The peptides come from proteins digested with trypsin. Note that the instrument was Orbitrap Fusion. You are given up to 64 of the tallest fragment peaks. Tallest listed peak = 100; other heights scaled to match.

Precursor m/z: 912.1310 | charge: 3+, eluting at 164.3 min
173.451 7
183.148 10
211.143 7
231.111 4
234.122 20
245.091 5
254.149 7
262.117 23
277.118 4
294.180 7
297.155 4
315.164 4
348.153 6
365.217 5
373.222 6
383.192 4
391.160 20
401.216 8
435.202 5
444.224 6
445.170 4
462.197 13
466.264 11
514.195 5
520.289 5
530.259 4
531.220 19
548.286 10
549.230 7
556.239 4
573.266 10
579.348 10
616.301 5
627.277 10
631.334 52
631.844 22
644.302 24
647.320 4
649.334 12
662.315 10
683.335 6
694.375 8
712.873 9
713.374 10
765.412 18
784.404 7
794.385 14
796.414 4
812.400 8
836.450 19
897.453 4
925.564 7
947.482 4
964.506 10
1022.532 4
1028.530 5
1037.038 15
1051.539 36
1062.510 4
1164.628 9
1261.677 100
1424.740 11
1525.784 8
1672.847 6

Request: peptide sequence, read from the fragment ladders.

The precursor ion (m/z 912.1310, charge 3+) has a neutral mass of 2733.371 Da.

y series, read from the C-terminus, beginning at water plus a proton (19.018):
y2 294.180: +275.162 = a mass that would fit F + K
y3 365.217: +71.037 = A
y4 466.264: +101.047 = T
y5 579.348: +113.084 = L/I
y6 694.375: +115.027 = D
y7 765.412: +71.037 = A
y8 836.450: +71.038 = A
y9 964.506: +128.056 = Q
y10 1051.539: +87.033 = S
y11 1164.628: +113.089 = L/I
y12 1261.677: +97.049 = P
y13 1424.740: +163.063 = Y
y14 1525.784: +101.044 = T
y15 1672.847: +147.063 = F
Last y ion to whole peptide (MH+): 1061.53 = a gap (residues unknown)

b ions: N-terminus first, starting mass one proton (1.007):
b2 262.117: +261.110 = a mass that would fit F + N
b3 391.160: +129.043 = E
b4 462.197: +71.037 = A
b5 549.230: +87.033 = S
b6 662.315: +113.085 = L/I

Between the cleavages of b 662.315 and y 1672.847, by the precursor mass: 400.22 = a gap (residues unknown)

That gives (261.110 Da)EASL(400.22 Da)FTYPLSQAADLTA(275.162 Da); these steps do not settle the rest. L stands for leucine or isoleucine, which have the same mass.

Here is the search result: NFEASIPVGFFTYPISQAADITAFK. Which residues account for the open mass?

The gap of 261.110 is NF, calculated 261.111.
The gap of 400.22 is PVGF, calculated 400.211.
The gap of 275.162 is FK, calculated 275.163.
Whole peptide: calculated 2733.369 Da, measured 2733.371.

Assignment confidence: confident
Fragment annotation: 1261.677 y12, 1051.539 y10, 644.302 b6-H2O, 262.117 b2, 234.122 a2, 391.160 b3, 531.220 b5-H2O, 836.450 y8, 765.412 y7, 1037.038 y19(2+), 462.197 b4, 649.334 int PVGFFT, 466.264 y4, 1424.740 y13, 964.506 y9, 548.286 int PVGFF, 662.315 b6, 183.148 int IP-CO, 713.374 y13(2+)+i, 579.348 y5, 1164.628 y11, 712.873 y13(2+), 1525.784 y14, 694.375 y6, 401.216 int PVGF, 549.230 b5, 294.180 y2, 254.149 int PVG, 211.143 int IP, 348.153 int FEA, 1672.847 y15, 1028.530 y19-NH3(2+), 365.217 y3, 245.091 b2-NH3, 947.482 y9-NH3, 445.170 b4-NH3, 277.118 int FE